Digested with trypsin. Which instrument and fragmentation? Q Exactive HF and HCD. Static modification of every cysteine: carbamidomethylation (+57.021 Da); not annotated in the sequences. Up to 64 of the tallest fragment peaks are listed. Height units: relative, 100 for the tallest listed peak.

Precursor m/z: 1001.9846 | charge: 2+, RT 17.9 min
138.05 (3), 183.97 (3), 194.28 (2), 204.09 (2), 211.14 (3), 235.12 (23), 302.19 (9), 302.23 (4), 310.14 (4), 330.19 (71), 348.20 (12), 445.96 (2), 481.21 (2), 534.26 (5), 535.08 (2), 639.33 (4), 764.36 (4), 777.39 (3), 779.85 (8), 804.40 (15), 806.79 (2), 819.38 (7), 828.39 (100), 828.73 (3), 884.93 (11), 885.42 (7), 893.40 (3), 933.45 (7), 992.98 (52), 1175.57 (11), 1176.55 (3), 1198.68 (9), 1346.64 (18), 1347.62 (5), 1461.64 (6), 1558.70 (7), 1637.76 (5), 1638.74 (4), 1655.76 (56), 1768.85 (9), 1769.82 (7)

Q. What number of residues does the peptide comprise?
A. 20 amino acid residues.

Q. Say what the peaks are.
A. internal PL 211.14 | b(2) 235.12 | internal PPD 310.14 | b(3)-H2O 330.19 | b(3) 348.20 | internal PPDGN 481.21 | y(6) 534.26 | b(6)-H2O 639.33 | y(8) 764.36 | y(16)^2 779.85 | y(17)-H2O^2 819.38 | b(8) 828.39 | y(18)^2 884.93 | y(9) 893.40 | y(19)^2 933.45 | precursor-H2O^2 992.98 | y(12) 1175.57 | y(14) 1346.64 | y(15) 1461.64 | y(16) 1558.70 | y(17)-H2O 1637.76 | y(17)-NH3 1638.74 | y(17) 1655.76 | y(18) 1768.85

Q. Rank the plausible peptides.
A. HPLPPDGNPGKETEGGSGTR
Assignment confidence: near certain
Other possibilities: none close

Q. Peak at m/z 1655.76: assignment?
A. m/z 1655.76, ion y(17), the last 17 residues (PPDGNPGKETEGGSGTR), charge 1+.

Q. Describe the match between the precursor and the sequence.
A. The theoretical m/z is 1001.9825, which gives an error of +2.1 ppm.